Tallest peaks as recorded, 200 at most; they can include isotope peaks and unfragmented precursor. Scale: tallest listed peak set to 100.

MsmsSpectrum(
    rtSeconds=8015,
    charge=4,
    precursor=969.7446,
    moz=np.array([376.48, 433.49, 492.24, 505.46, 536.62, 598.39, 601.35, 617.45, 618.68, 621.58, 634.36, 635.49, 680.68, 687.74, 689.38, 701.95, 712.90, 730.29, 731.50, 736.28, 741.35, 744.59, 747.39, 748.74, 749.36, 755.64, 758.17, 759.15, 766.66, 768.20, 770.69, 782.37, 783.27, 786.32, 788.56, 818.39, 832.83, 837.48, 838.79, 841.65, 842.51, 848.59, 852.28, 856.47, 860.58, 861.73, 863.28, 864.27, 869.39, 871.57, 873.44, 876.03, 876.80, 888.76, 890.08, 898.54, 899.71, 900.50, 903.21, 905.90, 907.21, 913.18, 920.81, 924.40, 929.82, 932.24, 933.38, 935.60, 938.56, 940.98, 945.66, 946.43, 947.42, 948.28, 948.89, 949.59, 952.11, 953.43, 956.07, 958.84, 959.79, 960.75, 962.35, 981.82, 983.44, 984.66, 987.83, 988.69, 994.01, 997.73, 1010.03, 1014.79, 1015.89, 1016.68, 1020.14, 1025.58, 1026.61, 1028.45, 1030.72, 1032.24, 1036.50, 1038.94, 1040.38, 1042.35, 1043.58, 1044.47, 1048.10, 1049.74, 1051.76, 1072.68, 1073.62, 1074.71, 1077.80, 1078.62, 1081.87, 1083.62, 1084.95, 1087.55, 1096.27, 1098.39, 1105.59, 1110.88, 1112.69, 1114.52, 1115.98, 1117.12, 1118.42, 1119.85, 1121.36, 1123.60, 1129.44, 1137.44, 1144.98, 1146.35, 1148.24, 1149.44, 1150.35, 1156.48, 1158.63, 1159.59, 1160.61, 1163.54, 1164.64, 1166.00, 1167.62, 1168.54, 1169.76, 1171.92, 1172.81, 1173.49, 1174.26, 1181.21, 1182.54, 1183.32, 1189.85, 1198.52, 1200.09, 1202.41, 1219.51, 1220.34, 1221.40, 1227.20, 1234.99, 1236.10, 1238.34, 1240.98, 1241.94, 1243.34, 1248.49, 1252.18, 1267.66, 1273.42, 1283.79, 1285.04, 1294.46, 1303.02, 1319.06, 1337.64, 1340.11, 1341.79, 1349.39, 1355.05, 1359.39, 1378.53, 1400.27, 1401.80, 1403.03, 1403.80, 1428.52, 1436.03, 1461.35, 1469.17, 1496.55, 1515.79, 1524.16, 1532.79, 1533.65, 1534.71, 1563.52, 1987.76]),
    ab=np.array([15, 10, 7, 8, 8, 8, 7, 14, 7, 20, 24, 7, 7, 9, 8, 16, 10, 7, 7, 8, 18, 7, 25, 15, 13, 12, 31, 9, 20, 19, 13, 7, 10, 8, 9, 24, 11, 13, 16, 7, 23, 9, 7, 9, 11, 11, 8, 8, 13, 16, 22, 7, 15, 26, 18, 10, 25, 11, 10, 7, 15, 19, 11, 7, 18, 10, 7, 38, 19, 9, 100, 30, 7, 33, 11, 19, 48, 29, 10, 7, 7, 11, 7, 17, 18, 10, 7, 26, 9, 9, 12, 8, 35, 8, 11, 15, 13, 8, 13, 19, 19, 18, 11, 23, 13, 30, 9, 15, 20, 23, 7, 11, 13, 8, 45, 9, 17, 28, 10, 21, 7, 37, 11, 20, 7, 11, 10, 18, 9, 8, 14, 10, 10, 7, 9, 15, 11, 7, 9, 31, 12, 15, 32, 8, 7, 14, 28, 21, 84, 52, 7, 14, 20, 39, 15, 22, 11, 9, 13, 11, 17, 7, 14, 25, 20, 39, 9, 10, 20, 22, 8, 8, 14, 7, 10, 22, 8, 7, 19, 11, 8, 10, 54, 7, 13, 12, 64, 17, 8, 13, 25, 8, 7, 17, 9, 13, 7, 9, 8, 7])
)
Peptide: [+229.1629]-DIYYNNMEEIC[+125.0477]GGEK[+229.1629]PYLSPDILEEK[+229.1629] as its M+1 isotope [45%]; [+229.1629]-DIYYN[+0.9840]NMEEIC[+125.0477]GGEK[+229.1629]PYLSPDILEEK[+229.1629] [30%]; [+229.1629]-DIYYNN[+0.9840]MEEIC[+125.0477]GGEK[+229.1629]PYLSPDILEEK[+229.1629] [15%]
Source protein: Atlastin-3 (Atl3, Q91YH5)
Protein positions: 361-386
Taxon: Mus musculus
Measured neutral mass: 3874.949 Da (M+1 peak)
Labelled peaks (best match): 945.66 y12²⁺, 1159.59 y8, 747.39 y4, 634.36 y3, 1072.68 y7, 1181.21 y16²⁺, 1532.79 y11, 1160.61 y8 iso1, 1010.03 y13²⁺, 860.58 y5, 898.54 b5, 505.46 y2, 635.49 y3 iso1, 1533.65 y11 iso1, 1073.62 y7 iso1, 1496.55 b10-H2O

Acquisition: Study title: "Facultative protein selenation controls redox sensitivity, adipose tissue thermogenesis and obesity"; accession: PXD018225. Taxonomy: Mus musculus. Digested with trypsin. Precursors were fragmented using CID; instrument: LTQ Orbitrap Velos. Fragments were measured at unit resolution, so match them within 0.5 m/z.